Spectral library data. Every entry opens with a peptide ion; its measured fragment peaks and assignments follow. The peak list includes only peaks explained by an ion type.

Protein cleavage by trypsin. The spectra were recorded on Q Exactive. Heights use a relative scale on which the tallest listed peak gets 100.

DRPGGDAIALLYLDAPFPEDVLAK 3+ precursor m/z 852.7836
<217.135, 15> "internal PF-CO"
<218.153, 6> "y2+"
<229.118, 4> "internal LD"
<245.130, 9> "internal PF"
<249.161, 14> "internal LY-CO"
<277.156, 10> "internal LY"
<300.156, 3> "internal DAI"
<331.234, 7> "y3+"
<342.131, 8> "internal PED"
<386.217, 5> "y7++"
<391.693, 5> "b8++"
<392.183, 18> "internal YLD"
<427.214, 33> "b9++"
<430.304, 8> "y4+"
<441.201, 8> "internal PEDV"
<483.756, 36> "b10++"
<505.270, 7> "internal LYLD"
<508.283, 9> "y9++"
<540.300, 28> "b11++"
<543.797, 3> "y10++"
<545.330, 5> "y5+"
<554.286, 7> "internal PEDVL"
<598.263, 4> "b6+"
<621.831, 10> "b12++"
<625.325, 6> "internal PEDVLA"
<669.298, 7> "b7+"
<685.322, 7> "internal PFPEDV"
<754.397, 3> "y7-NH3+"
<771.427, 58> "y7+"
<782.383, 15> "b8+"
<918.494, 9> "y8+"
<938.509, 8> "a10+"
<966.504, 72> "b10+"
<1015.550, 100> "y9+"
<1051.598, 9> "a11+"
<1079.588, 71> "b11+"
<1086.587, 24> "y10+"
<1201.614, 34> "y11+"
<1242.656, 27> "b12+"
<1314.701, 13> "y12+"
<1470.763, 16> "b14+"
<1477.765, 10> "y13+"
<1541.806, 15> "b15+"
Reliability: confident, 99%